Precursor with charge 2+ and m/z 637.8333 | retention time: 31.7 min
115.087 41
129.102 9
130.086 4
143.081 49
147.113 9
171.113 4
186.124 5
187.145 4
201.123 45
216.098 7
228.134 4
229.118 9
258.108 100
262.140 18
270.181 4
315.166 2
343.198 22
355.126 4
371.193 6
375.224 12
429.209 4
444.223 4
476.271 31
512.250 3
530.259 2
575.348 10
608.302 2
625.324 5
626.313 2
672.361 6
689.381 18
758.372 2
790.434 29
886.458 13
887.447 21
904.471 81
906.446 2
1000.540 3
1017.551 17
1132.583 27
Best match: AADINTNVTLDK
Estimated confidence: 99%
Formula: C53H91N15O21
Theoretical neutral mass: 1273.6514 Da
Mass error: +0.5 ppm
Cleavages seen: 9 of 11
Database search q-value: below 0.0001
From protein: Uncharacterized protein (SMACR_06292, A0A8S8ZWH9)
Residues: 170-181
Protein's organism: Sordaria macrospora
Peaks accounted for: 115.087: a(2), 129.102: y(1)-18, 130.086: y(1)-17, 143.081: b(2), 147.113: y(1), 201.123: int VT, 216.098: int NT, 228.134: int IN, 229.118: int DI, 258.108: b(3), 262.140: y(2), 315.166: int TNV, 343.198: a(4), 371.193: b(4), 375.224: y(3), 429.209: int NTNV, 444.223: y(8)-17^2, 476.271: y(4), 672.361: y(6)-17, 689.381: y(6), 790.434: y(7), 886.458: y(8)-18, 887.447: y(8)-17, 904.471: y(8), 1000.540: y(9)-17, 1017.551: y(9), 1132.583: y(10)

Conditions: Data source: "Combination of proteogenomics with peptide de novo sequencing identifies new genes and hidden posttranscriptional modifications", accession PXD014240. The sample material stems from Sordaria macrospora. Recorded for this sample: strain: R19027 (wild type); genotype: wild type; genome: PRJNA391581; material: mycelium; time: 7 days; medium: BMM liquid medium; method: trypsin digestion, pH 8. Digest: trypsin.